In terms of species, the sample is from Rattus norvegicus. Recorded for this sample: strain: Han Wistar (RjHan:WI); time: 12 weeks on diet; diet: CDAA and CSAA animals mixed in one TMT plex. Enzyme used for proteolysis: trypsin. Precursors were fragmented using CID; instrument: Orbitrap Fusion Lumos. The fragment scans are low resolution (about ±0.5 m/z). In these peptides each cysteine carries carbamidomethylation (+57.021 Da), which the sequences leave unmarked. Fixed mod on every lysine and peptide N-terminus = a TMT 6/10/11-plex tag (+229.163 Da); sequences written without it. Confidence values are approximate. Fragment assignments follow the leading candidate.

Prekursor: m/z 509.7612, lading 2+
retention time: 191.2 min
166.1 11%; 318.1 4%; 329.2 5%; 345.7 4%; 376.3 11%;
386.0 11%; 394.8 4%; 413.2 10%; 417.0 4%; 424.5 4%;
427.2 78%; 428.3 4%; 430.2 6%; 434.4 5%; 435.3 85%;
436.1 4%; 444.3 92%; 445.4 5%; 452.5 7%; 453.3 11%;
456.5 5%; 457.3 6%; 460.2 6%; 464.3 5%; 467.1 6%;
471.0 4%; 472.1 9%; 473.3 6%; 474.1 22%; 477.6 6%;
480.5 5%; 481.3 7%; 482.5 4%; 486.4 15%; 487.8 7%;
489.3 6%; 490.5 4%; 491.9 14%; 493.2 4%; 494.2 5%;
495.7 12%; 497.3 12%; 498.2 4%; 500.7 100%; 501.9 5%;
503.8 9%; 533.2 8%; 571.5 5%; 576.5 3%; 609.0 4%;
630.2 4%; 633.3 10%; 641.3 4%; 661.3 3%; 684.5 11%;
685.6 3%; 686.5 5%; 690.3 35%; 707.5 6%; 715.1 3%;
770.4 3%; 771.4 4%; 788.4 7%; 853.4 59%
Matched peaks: y1 = 166.1, y2 = 329.2, y3 = 386.0, y4 = 533.2, y6 = 661.3, b5 = 633.3, b6 = 690.3, b7 = 853.4, precursor-H2O^2 = 500.7
Candidate: GAGAFGYF (high, 98%)
Modifications: only the fixed ones; Elemental formula: C47[13C]4H68N9[15N]O12; Calculated mass: 1017.5123 Da; Error: -4.3 ppm; Explained intensity: 29%; Precursor neutral mass: 1017.508 Da